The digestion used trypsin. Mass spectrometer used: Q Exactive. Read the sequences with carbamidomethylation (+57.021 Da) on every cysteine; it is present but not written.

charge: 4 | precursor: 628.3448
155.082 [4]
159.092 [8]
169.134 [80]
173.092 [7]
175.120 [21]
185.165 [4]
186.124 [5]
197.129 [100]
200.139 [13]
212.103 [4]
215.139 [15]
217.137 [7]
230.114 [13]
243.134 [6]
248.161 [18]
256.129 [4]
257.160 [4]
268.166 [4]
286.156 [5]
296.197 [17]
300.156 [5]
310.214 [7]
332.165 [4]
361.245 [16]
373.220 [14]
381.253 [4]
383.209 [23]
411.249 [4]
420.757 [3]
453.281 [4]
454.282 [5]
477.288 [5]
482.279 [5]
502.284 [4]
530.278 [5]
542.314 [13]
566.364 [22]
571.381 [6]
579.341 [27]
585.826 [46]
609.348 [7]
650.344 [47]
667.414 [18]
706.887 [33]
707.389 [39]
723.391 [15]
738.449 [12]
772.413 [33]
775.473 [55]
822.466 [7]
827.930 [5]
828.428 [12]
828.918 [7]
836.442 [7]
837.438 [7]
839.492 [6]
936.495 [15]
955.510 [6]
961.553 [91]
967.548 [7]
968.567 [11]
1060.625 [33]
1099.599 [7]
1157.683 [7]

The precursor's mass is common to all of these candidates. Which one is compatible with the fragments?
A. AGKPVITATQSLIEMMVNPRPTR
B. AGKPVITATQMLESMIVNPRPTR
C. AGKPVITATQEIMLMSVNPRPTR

B; AGKPVITATQMLESMIVNPRPTR. The b and y ions that match come to 11 for A, 15 for B and 12 for C.

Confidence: confident, 99%
Marked peaks: 650.344 [y11²⁺] | 585.826 [y10²⁺] | 707.389 [y12²⁺ 13C] | 772.413 [y13²⁺] | 706.887 [y12²⁺] | 566.364 [b6] | 175.120 [y1] | 667.414 [b7] | 723.391 [y6-NH3] | 373.220 [y3] | 542.314 [y9²⁺] | 738.449 [b8] | 310.214 [int(PVI)] | 822.466 [b9-NH3] | 609.348 [y5-NH3] | 836.442 [b16²⁺] | 967.548 [b10] | 839.492 [b9] | 827.930 [b16-NH3²⁺] | 453.281 [b5] | 411.249 [b9-H2O²⁺] | 332.165 [int(SMI)] | 257.160 [b3]